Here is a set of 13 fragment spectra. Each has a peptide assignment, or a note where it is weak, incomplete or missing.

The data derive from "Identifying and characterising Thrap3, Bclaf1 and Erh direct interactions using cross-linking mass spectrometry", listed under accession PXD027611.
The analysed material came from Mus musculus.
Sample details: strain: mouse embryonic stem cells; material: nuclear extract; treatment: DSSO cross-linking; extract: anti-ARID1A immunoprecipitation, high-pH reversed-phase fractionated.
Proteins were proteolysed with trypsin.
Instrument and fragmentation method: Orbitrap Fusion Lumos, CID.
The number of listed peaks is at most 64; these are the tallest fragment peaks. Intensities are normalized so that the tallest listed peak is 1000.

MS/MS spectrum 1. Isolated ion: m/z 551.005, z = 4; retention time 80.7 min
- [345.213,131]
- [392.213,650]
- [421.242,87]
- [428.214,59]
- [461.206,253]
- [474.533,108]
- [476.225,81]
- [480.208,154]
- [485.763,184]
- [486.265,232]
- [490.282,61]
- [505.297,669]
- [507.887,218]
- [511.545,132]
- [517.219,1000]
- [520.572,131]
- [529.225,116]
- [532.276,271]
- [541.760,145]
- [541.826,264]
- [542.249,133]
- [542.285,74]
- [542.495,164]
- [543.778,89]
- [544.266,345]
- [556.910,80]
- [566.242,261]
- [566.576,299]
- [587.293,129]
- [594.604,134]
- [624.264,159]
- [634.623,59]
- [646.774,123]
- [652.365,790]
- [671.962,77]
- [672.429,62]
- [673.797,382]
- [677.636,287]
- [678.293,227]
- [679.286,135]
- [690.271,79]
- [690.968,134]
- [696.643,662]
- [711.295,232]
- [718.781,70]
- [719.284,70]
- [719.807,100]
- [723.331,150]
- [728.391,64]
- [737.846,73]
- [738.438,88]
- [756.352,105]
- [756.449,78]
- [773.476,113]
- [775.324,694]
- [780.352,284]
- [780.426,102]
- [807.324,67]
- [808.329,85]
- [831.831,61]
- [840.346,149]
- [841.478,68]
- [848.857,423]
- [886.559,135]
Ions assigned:
| m/z | ion |
|---|---|
| 392.213 | y4 |
| 505.297 | y5 |
| 652.365 | y6 |
| 780.426 | y7 |
| 624.264 | y11²⁺ |
| 673.797 | y12²⁺ |
| 723.331 | y13²⁺ |
| 780.352 | y14²⁺ |
| 529.225 | b5 |
| 756.352 | b7 |
Potential peptides:
#1 LGEDNINVVEGNEQFISASK, carrying a calcium ion in place of two protons (+37.947 Da) at an undetermined site: possible, 40%

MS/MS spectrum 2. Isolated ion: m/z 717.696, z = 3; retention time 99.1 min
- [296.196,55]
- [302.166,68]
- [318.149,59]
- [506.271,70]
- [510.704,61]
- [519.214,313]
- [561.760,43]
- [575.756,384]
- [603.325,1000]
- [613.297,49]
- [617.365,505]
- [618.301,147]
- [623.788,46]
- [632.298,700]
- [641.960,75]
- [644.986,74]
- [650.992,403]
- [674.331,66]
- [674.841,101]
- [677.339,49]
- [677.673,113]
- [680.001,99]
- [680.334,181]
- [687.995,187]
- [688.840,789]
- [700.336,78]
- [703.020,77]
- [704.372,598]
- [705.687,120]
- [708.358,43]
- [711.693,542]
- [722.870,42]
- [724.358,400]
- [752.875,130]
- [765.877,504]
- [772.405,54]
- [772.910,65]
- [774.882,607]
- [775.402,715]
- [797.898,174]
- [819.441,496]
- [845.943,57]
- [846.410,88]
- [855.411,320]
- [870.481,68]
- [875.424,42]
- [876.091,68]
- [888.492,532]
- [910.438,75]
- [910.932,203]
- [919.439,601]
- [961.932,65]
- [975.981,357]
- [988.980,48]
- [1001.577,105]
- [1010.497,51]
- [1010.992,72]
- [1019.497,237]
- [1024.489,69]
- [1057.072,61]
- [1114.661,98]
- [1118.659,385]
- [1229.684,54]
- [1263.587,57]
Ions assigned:
| m/z | ion |
|---|---|
| 506.271 | y4 |
| 603.325 | y5 |
| 302.166 | y5²⁺ |
| 704.372 | y6 |
| 775.402 | y7 |
| 888.492 | y8 |
| 1001.577 | y9 |
| 1114.661 | y10 |
| 1229.684 | y11 |
| 855.411 | y15²⁺ |
| 919.439 | y16²⁺ |
| 613.297 | y16³⁺ |
| 975.981 | y17²⁺ |
| 650.992 | y17³⁺ |
| 1019.497 | y18²⁺ |
| 680.001 | y18³⁺ |
| 1263.587 | b11 |
| 870.481 | y8-H2O |
| 846.410 | y15-H2O²⁺ |
| 910.438 | y16-H2O²⁺ |
| 910.932 | y16-NH3²⁺ |
| 1010.497 | y18-H2O²⁺ |
| 1010.992 | y18-NH3²⁺ |
| 296.196 | b3-H2O |
| 711.693 | prec-H2O³⁺ |
| 680.334 | y18³⁺ 13C |
Potential peptides:
#1 LSIQDNNVDLILATPPFSR and a calcium ion in place of two protons (+37.947 Da), position not fixed by the fragments: probable, 90%

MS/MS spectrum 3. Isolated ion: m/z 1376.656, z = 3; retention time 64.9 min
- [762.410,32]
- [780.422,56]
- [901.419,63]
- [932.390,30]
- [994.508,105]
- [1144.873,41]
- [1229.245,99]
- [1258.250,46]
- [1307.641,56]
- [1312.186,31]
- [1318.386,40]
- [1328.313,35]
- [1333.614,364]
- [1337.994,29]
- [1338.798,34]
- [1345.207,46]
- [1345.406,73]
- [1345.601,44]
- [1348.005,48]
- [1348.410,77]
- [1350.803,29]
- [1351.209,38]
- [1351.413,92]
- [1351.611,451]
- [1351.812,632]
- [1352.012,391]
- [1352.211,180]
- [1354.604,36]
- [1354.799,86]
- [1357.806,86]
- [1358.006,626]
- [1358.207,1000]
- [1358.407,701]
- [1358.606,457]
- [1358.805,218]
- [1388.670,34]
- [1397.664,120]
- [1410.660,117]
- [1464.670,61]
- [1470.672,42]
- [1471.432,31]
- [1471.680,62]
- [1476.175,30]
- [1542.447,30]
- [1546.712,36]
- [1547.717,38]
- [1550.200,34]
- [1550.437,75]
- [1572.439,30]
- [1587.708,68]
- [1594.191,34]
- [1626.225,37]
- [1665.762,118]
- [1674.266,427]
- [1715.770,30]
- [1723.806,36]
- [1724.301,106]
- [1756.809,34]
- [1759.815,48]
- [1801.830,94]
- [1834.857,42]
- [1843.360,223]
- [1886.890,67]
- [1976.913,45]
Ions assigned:
| m/z | ion |
|---|---|
| 1333.614 | y12 |
| 1470.672 | y13 |
| 1801.830 | y16 |
| 901.419 | y16²⁺ |
| 1410.660 | y26²⁺ |
| 1476.175 | y27²⁺ |
| 1674.266 | y31²⁺ |
| 1723.806 | y32²⁺ |
| 1843.360 | y35²⁺ |
| 1886.890 | y36²⁺ |
| 780.422 | b9 |
| 1307.641 | b14 |
| 1397.664 | b28²⁺ |
| 1976.913 | b39²⁺ |
| 1665.762 | y31-NH3²⁺ |
| 1834.857 | y35-NH3²⁺ |
| 762.410 | b9-H2O |
| 1388.670 | b28-H2O²⁺ |
| 1546.712 | b31-NH3²⁺ |
| 1471.680 | y13 13C |
| 1724.301 | y32²⁺ 13C |
Potential peptides:
#1 SGPLSPAAVPGNQMPPRPPSGQSDSIMHPSMNQSSIAQDR with an M+1 precursor: probable, 90%

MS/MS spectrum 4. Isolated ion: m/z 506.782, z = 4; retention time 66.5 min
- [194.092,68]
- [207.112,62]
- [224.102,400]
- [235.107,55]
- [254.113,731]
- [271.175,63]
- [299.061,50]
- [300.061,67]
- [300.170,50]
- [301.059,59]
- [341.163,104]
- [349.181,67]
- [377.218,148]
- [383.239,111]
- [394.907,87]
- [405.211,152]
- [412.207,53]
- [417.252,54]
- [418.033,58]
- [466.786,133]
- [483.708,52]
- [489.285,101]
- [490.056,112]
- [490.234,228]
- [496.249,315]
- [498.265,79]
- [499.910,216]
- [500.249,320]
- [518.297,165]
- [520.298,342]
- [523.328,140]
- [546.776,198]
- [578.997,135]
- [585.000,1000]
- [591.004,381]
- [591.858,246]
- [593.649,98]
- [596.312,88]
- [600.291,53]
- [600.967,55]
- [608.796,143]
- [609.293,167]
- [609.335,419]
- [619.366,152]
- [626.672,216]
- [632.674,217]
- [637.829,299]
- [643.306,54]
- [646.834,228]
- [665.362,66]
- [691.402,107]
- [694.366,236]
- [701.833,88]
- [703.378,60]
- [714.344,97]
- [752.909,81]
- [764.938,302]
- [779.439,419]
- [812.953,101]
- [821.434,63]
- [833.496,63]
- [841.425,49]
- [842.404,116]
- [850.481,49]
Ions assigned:
| m/z | ion |
|---|---|
| 383.239 | y3 |
| 520.298 | y4 |
| 619.366 | y5 |
| 833.496 | y7 |
| 417.252 | y7²⁺ |
| 466.786 | y8²⁺ |
| 523.328 | y9²⁺ |
| 591.858 | y10²⁺ |
| 394.907 | y10³⁺ |
| 691.402 | y12²⁺ |
| 764.938 | y13²⁺ |
| 591.004 | y15³⁺ |
| 254.113 | b3 |
| 643.306 | b6 |
| 714.344 | b7 |
| 842.404 | b8 |
| 490.234 | b9²⁺ |
| 546.776 | b10²⁺ |
| 596.312 | b11²⁺ |
| 646.834 | b12²⁺ |
| 703.378 | b13²⁺ |
| 752.909 | b14²⁺ |
| 821.434 | b15²⁺ |
| 593.649 | b16³⁺ |
| 626.672 | b17³⁺ |
| 637.829 | b12-H2O²⁺ |
| 694.366 | b13-H2O²⁺ |
Potential peptides:
#1 S(-18.01)PSELFAQHIVTIVHHVK: unlikely, 30%
#2 SPS(-18.01)ELFAQHIVTIVHHVK: unlikely, 30%
#3 SPSE(-18.01)LFAQHIVTIVHHVK: unlikely, 25%
The site of the modification is ambiguous.

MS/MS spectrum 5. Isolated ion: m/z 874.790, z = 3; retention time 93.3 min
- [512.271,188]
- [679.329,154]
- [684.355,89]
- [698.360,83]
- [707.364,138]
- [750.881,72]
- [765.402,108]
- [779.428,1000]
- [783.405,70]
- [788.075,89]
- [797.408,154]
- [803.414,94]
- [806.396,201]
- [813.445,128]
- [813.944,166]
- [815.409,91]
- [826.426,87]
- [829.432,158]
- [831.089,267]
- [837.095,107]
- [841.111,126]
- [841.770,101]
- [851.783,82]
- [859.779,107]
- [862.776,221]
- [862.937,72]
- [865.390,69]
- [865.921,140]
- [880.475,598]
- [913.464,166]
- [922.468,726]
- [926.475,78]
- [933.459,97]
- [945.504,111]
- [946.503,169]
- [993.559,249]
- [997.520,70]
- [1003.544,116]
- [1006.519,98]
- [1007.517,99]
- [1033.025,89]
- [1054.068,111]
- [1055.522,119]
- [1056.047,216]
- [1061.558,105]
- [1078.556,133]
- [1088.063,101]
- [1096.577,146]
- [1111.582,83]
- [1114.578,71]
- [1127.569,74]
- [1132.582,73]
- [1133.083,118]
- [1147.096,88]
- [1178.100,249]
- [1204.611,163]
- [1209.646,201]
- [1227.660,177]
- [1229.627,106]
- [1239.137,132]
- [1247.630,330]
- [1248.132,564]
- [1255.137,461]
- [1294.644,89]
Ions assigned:
| m/z | ion |
|---|---|
| 512.271 | y4 |
| 779.428 | y7 |
| 880.475 | y8 |
| 993.559 | y9 |
| 841.111 | y23³⁺ |
| 679.329 | b6 |
| 1114.578 | b10 |
| 1227.660 | b11 |
| 707.364 | b13²⁺ |
| 750.881 | b14²⁺ |
| 815.409 | b15²⁺ |
| 922.468 | b17²⁺ |
| 1006.519 | b19²⁺ |
| 1056.047 | b20²⁺ |
| 1078.556 | y20-H2O²⁺ |
| 806.396 | b15-H2O²⁺ |
| 862.937 | b16-H2O²⁺ |
| 913.464 | b17-H2O²⁺ |
| 1229.627 | b23-H2O²⁺ |
Potential peptides:
#1 TFTVTEKPE(-18.01)VIDASELTPAVTTYK: unlikely, 15%
#2 TFTVTEKPEVID(-18.01)ASELTPAVTTYK: unlikely, 5%
#3 T(-18.01)FTVTEKPEVIDASELTPAVTTYK: unlikely, 5%
#4 TFT(-18.01)VTEKPEVIDASELTPAVTTYK: unlikely, 5%
The site of the modification is ambiguous.

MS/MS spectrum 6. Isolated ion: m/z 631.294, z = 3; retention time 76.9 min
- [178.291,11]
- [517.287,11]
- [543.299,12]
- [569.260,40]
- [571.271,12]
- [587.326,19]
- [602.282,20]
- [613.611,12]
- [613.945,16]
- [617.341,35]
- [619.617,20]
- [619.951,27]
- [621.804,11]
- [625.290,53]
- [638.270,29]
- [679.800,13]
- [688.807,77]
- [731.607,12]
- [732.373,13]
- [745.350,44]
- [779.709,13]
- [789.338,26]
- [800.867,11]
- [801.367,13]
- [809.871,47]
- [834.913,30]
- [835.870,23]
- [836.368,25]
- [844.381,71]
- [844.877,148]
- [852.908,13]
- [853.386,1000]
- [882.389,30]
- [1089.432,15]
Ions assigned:
| m/z | ion |
|---|---|
| 617.341 | y5 |
| 688.807 | y11²⁺ |
| 745.350 | y12²⁺ |
| 809.871 | y13²⁺ |
| 853.386 | y14²⁺ |
| 569.260 | y14³⁺ |
| 602.282 | y15³⁺ |
| 638.270 | b11²⁺ |
| 844.877 | b14²⁺ |
| 679.800 | y11-H2O²⁺ |
| 800.867 | y13-H2O²⁺ |
| 844.381 | y14-H2O²⁺ |
| 835.870 | b14-H2O²⁺ |
| 625.290 | prec-H2O³⁺ |
| 801.367 | y13-H2O²⁺ 13C |
| 836.368 | b14-H2O²⁺ 13C |
Potential peptides:
#1 SVSELPIMHQDWLNGK, carrying a calcium ion in place of two protons (+37.947 Da) at an undetermined site: possible, 40%

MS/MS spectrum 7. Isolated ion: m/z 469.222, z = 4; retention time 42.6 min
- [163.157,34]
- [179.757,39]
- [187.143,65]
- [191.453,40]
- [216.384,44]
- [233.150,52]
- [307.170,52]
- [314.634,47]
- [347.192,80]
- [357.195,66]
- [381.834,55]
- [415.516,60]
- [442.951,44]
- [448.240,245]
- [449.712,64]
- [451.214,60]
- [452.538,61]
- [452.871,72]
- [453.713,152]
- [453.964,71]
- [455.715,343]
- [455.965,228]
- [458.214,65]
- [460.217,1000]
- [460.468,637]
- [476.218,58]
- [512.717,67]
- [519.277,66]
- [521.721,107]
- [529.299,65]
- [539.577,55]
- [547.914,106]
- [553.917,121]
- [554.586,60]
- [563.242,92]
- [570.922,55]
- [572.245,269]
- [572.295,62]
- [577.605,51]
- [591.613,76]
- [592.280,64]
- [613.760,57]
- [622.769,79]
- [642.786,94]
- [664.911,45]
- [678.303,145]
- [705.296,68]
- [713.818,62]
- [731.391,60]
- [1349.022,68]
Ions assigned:
| m/z | ion |
|---|---|
| 347.192 | y3 |
| 448.240 | y4 |
| 519.277 | y5 |
| 521.721 | y10²⁺ |
| 572.245 | y11²⁺ |
| 622.769 | y12²⁺ |
| 553.917 | y16³⁺ |
| 591.613 | y17³⁺ |
| 529.299 | b5 |
| 731.391 | b7 |
| 642.786 | b12²⁺ |
| 678.303 | b13²⁺ |
| 713.818 | b14²⁺ |
| 512.717 | y10-H2O²⁺ |
| 563.242 | y11-H2O²⁺ |
| 613.760 | y12-H2O²⁺ |
| 357.195 | b7-H2O²⁺ |
| 187.143 | a2 |
Potential peptides:
#1 TLKGETTTEAVDAATAEK, carrying a calcium ion in place of two protons (+37.947 Da) at an undetermined site: probable, 90%

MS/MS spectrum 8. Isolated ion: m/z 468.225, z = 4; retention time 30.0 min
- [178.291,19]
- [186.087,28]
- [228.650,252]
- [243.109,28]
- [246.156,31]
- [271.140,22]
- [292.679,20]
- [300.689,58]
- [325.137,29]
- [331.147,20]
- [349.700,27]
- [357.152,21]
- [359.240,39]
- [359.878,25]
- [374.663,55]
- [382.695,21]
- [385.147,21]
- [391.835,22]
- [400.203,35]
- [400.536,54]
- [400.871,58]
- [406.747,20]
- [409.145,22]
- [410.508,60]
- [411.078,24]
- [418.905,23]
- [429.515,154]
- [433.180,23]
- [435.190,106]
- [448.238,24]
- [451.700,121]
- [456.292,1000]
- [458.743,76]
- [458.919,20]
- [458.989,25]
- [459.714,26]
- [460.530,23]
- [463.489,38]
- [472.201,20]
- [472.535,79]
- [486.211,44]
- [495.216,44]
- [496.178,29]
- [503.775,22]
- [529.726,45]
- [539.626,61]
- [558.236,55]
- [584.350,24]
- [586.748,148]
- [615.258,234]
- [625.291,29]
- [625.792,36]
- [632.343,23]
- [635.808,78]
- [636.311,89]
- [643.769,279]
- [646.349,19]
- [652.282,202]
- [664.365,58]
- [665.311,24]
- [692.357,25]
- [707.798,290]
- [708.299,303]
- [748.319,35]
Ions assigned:
| m/z | ion |
|---|---|
| 246.156 | y2 |
| 359.240 | y3 |
| 456.292 | y4 |
| 228.650 | y4²⁺ |
| 584.350 | y5 |
| 292.679 | y5²⁺ |
| 349.700 | y7²⁺ |
| 331.147 | b6²⁺ |
| 748.319 | b7 |
| 374.663 | b7²⁺ |
| 451.700 | b9²⁺ |
| 495.216 | b10²⁺ |
| 529.726 | b11²⁺ |
| 558.236 | b12²⁺ |
| 586.748 | b13²⁺ |
| 615.258 | b14²⁺ |
| 410.508 | b14³⁺ |
| 643.769 | b15²⁺ |
| 429.515 | b15³⁺ |
| 707.798 | b16²⁺ |
| 472.201 | b16³⁺ |
| 486.211 | b10-H2O²⁺ |
| 186.087 | int. GQ |
| 243.109 | int. GGQ |
| 708.299 | b16²⁺ 13C |
Potential peptides:
#1 SHHAPMSPGSS(-18.01)GGGGQPLAR: possible, 45%
#2 SHHAPMSPGS(-18.01)SGGGGQPLAR: possible, 45%
The site of the modification is ambiguous.

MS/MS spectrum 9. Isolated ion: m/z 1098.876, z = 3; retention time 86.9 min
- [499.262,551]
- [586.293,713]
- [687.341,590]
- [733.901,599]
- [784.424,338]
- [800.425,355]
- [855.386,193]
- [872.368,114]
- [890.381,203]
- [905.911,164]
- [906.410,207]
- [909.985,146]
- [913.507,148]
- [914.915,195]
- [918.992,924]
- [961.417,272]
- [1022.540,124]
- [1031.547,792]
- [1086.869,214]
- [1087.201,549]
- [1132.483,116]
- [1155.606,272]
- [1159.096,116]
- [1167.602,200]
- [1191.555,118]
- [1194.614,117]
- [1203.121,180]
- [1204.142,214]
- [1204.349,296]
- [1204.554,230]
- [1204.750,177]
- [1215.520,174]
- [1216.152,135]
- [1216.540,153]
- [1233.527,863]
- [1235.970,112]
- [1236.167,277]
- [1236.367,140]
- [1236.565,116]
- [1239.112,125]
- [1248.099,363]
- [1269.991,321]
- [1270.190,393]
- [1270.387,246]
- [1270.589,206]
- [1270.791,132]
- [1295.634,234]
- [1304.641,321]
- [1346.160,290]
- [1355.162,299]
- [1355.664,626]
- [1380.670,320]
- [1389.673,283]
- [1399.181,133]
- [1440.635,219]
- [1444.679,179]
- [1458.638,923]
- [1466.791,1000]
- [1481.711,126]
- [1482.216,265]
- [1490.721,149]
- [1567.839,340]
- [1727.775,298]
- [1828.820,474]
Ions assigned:
| m/z | ion |
|---|---|
| 499.262 | y5 |
| 586.293 | y6 |
| 687.341 | y7 |
| 800.425 | y8 |
| 913.507 | y9 |
| 1155.606 | y11 |
| 1466.791 | y14 |
| 733.901 | y14²⁺ |
| 1567.839 | y15 |
| 784.424 | y15²⁺ |
| 918.992 | y18²⁺ |
| 1031.547 | y20²⁺ |
| 1167.602 | y24²⁺ |
| 1203.121 | y25²⁺ |
| 890.381 | b11 |
| 961.417 | b12 |
| 1132.483 | b15 |
| 1233.527 | b16 |
| 1458.638 | b18 |
| 1727.775 | b21 |
| 1828.820 | b22 |
| 909.985 | y18-H2O²⁺ |
| 1022.540 | y20-H2O²⁺ |
| 1159.096 | y24-NH3²⁺ |
| 1194.614 | y25-NH3²⁺ |
| 872.368 | b11-H2O |
| 1215.520 | b16-H2O |
| 1440.635 | b18-H2O |
Potential peptides:
#1 FGAMGGGGPSAAGGGTPQPTATPTLNQLLTSPSS(-18.01)AR: unlikely, 20%
#2 FGAMGGGGPSAAGGGTPQPTATPTLNQLLTSPS(-18.01)SAR: unlikely, 20%
The site of the modification is ambiguous.

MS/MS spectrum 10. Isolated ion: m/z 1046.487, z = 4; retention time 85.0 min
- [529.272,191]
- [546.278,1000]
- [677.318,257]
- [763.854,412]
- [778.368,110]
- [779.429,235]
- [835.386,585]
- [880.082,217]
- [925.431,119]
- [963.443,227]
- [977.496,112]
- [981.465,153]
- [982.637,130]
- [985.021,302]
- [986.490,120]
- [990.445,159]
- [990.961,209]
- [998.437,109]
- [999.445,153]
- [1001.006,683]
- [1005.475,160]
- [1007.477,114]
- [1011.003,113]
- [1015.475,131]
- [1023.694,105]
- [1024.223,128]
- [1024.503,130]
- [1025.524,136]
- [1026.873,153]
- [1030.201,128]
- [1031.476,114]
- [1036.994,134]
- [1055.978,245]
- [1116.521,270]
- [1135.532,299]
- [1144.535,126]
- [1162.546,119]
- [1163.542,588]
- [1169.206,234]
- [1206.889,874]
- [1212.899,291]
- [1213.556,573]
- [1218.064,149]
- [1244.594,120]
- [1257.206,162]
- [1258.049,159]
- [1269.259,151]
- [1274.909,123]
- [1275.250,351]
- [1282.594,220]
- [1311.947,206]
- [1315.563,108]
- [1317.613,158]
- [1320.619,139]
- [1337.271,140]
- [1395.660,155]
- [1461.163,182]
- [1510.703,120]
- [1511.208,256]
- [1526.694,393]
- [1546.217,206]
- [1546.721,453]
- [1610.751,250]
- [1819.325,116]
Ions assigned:
| m/z | ion |
|---|---|
| 546.278 | y4 |
| 677.318 | y5 |
| 778.368 | y6 |
| 835.386 | y7 |
| 963.443 | y8 |
| 1162.546 | y10 |
| 529.272 | b5 |
| 1395.660 | b14 |
| 1526.694 | b15 |
| 763.854 | b15²⁺ |
| 1055.978 | b20²⁺ |
| 1218.064 | b24²⁺ |
| 1317.613 | b26²⁺ |
| 1461.163 | b29²⁺ |
| 1510.703 | b30²⁺ |
| 1546.217 | b31²⁺ |
| 1144.535 | y10-H2O |
| 1244.594 | y11-NH3 |
| 1163.542 | y10 13C |
| 1511.208 | b30²⁺ 13C |
| 1546.721 | b31²⁺ 13C |
Potential peptides:
#1 DRVSAPPGSSAQQNMPPQMMGGPIQASAEVAQQGTMWQGR with an M+1 precursor: possible, 50%
#2 DRVSAPPGSSAQQNMPPQMMGGPIQASAEVAQ(+0.98)QGTMWQGR: unlikely, 35%
Deamidation and a 13C precursor both add about 1 Da.

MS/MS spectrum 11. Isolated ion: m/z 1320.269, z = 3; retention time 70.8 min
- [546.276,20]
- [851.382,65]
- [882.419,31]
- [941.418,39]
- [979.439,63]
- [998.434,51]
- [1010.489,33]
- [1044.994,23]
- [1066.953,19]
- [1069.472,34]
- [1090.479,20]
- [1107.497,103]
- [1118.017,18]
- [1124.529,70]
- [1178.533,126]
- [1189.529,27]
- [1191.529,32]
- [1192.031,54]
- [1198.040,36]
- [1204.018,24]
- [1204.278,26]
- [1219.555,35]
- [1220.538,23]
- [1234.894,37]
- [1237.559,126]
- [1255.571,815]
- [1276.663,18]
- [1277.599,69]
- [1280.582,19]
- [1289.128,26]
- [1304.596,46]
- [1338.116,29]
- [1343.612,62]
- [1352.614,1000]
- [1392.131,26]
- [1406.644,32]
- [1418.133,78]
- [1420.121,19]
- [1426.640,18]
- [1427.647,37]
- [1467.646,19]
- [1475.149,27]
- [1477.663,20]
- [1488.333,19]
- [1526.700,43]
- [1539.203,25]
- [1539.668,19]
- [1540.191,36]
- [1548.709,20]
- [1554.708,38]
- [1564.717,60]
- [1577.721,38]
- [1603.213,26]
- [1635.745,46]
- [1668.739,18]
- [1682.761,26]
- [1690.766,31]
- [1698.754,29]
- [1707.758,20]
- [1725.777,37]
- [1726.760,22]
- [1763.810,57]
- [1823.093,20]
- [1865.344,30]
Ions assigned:
| m/z | ion |
|---|---|
| 546.276 | y4 |
| 851.382 | y7 |
| 979.439 | y8 |
| 1107.497 | y9 |
| 1178.533 | y10 |
| 1277.599 | y11 |
| 1406.644 | y12 |
| 1477.663 | y13 |
| 1564.717 | y14 |
| 1635.745 | y15 |
| 1763.810 | y16 |
| 1191.529 | y22²⁺ |
| 1418.133 | y26²⁺ |
| 1475.149 | y27²⁺ |
| 1539.203 | y28²⁺ |
| 1603.213 | y29²⁺ |
| 1725.777 | y32²⁺ |
| 882.419 | b10 |
| 1010.489 | b11 |
| 1124.529 | b12 |
| 1255.571 | b13 |
| 1352.614 | b14 |
| 1577.721 | b16 |
| 1090.479 | y9-NH3 |
| 1343.612 | y25-H2O²⁺ |
| 1237.559 | b13-H2O |
| 1690.766 | b17-H2O |
| 1192.031 | y22²⁺ 13C |
Potential peptides:
#1 VSAPPGSSAQQNMPPQMM(+31.99)GGPIQASAEVAQQGTM(+15.99)WQGR: possible, 55%
#2 VSAPPGSSAQQNMPPQM(+31.99)MGGPIQASAEVAQQGTM(+15.99)WQGR: unlikely, 25%
The site of the modification is ambiguous.

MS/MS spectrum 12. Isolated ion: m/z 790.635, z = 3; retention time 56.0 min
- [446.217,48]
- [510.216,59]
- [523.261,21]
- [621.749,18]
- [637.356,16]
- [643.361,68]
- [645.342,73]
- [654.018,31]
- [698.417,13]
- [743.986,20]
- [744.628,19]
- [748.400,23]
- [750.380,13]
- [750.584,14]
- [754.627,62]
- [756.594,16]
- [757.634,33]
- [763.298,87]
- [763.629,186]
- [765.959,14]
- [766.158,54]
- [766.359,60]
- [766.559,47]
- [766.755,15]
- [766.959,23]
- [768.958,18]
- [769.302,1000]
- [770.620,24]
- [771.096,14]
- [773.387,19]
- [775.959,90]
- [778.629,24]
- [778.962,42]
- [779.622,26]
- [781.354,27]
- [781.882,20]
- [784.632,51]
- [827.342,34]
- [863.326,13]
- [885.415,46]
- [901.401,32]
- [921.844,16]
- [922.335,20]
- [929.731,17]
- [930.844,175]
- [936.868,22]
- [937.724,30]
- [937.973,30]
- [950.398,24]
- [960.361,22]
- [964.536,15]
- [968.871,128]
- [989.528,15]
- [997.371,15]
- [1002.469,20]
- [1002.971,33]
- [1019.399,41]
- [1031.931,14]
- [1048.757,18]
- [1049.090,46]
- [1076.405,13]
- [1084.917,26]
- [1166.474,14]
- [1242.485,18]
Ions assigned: nothing assigned
Potential peptides: no confident match

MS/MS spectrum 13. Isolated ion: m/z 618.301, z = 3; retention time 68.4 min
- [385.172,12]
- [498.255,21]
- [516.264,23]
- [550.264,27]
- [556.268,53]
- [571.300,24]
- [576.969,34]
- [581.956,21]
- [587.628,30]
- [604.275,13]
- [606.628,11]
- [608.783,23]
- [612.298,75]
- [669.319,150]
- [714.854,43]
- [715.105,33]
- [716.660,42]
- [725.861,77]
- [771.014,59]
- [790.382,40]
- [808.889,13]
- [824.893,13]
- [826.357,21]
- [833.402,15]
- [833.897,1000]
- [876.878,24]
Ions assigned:
| m/z | ion |
|---|---|
| 669.319 | y11²⁺ |
| 725.861 | y12²⁺ |
| 790.382 | y13²⁺ |
| 833.897 | y14²⁺ |
| 556.268 | y14³⁺ |
| 516.264 | b5 |
| 824.893 | y14-H2O²⁺ |
| 385.172 | b4-H2O |
| 498.255 | b5-H2O |
| 612.298 | prec-H2O³⁺ |
Potential peptides:
#1 SVSELPIM(+15.99)HQDWLN(-17.03)GK: unlikely, 25%
#2 SVSELPIM(+15.99)HQ(-17.03)DWLNGK: unlikely, 15%
The site of the modification is ambiguous.